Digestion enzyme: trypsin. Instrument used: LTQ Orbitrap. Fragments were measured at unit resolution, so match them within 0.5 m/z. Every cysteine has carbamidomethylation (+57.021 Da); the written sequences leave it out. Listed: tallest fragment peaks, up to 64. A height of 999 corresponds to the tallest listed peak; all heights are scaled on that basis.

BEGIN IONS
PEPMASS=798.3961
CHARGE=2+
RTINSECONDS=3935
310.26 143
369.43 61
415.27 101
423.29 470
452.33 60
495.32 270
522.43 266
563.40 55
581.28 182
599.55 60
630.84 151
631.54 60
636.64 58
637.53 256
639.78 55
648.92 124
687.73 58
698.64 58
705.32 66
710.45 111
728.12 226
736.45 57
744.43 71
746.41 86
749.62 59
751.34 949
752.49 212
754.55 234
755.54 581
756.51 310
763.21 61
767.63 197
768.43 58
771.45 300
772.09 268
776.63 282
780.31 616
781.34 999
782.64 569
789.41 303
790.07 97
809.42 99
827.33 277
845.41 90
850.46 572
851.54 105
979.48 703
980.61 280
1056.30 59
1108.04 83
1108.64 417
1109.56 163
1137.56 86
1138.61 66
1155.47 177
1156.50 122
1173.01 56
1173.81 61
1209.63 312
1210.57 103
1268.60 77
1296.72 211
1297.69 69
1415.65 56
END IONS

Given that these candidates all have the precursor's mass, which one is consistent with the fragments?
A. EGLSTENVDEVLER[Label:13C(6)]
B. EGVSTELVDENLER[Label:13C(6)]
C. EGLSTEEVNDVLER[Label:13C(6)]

C (EGLSTEEVNDVLER[Label:13C(6)]). How many b and y ions match? 11 for A, 6 for B and 16 for C.

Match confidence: very strong
Assignments:
- 310.26: y2
- 369.43: b4-H2O
- 423.29: y3
- 522.43: y4
- 637.53: y5
- 648.92: y11 2+
- 705.32: y12 2+
- 746.41: b7
- 751.34: y6
- 752.49: y6 13C
- 789.41: prec-H2O 2+
- 827.33: b8-H2O
- 845.41: b8
- 850.46: y7
- 851.54: y7 13C
- 979.48: y8
- 980.61: y8 13C
- 1056.30: b10-H2O
- 1108.64: y9
- 1109.56: y9 13C
- 1155.47: b11-H2O
- 1209.63: y10
- 1210.57: y10 13C
- 1268.60: b12-H2O
- 1296.72: y11
- 1297.69: y11 13C
- 1415.65: b13